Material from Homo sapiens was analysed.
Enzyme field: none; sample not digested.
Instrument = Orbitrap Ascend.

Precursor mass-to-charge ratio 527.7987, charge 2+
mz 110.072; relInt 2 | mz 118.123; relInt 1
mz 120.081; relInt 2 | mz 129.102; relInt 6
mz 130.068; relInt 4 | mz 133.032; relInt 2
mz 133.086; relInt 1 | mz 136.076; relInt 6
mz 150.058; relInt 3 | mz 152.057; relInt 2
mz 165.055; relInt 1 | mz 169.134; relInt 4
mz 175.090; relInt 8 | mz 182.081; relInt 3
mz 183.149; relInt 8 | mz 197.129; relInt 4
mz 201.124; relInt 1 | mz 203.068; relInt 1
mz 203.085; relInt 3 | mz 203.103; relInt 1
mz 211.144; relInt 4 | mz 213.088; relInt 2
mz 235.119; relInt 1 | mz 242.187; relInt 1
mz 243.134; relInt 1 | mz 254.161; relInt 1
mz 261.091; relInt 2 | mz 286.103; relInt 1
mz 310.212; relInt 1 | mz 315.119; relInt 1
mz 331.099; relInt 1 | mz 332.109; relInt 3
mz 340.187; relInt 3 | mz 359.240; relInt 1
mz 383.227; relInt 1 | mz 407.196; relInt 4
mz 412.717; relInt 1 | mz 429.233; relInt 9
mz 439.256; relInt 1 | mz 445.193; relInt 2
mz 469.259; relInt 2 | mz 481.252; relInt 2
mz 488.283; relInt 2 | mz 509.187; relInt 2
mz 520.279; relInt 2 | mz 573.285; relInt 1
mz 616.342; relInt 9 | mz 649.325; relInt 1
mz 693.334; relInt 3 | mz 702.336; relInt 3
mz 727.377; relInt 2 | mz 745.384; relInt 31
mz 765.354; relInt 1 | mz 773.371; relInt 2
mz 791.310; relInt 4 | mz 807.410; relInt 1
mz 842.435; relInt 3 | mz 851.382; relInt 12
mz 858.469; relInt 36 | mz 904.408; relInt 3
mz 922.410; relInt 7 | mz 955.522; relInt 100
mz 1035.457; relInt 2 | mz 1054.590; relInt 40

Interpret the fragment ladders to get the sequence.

Precursor (2+) at m/z 527.7987: neutral mass 1053.583 Da.

y ions in order from the C-terminus, measured from water plus a proton (19.018):
y 359.240: +340.222 = an unassigned stretch
y 488.283: +129.043 = E
y 616.342: +128.059 = Q
y 745.384: +129.042 = E
y 858.469: +113.085 = L/I
y 955.522: +97.053 = P
From the final y ion to the whole peptide (MH+): 99.07 = V

Reading the b ions from the N-terminus, with a proton (1.007) as the start:
b2 197.129: +196.122 = perhaps P + V (order unknown)
b3 310.212: +113.083 = L/I
b4 439.256: +129.044 = E

These singly charged ions give only part of the sequence: VPLEQE[340.222 Da]. Mass does not tell L from I, so L stands for either.

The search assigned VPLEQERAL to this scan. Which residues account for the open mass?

340.222 Da is RAL, whose residues add up to 340.222.
The peptide's calculated mass is 1053.582 Da.

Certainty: secure, 99%
Assignments: y3+ +RAL = 359.240, y4+ +E = 488.283, y5+ +Q = 616.342, y6+ +E = 745.384, y7+ +L = 858.469, y8+ +P = 955.522, b2+ +VP = 197.129, b3+ +L = 310.212, b4+ +E = 439.256, y6-H2O+ = 727.377, y8-H2O++ = 469.259, a2+ = 169.134, precursor+ = 1054.590, int(PL-CO) = 183.149, int(PL) = 211.144, int(LE) = 243.134, int(PLE) = 340.187
Probable second peptide in the scan: MASDELKEM (2+), giving y1+ = 150.058, b2+ = 203.085, y3+ = 407.196, y4+ = 520.279, y5+ = 649.325, y7+ = 851.382, b8+ = 904.408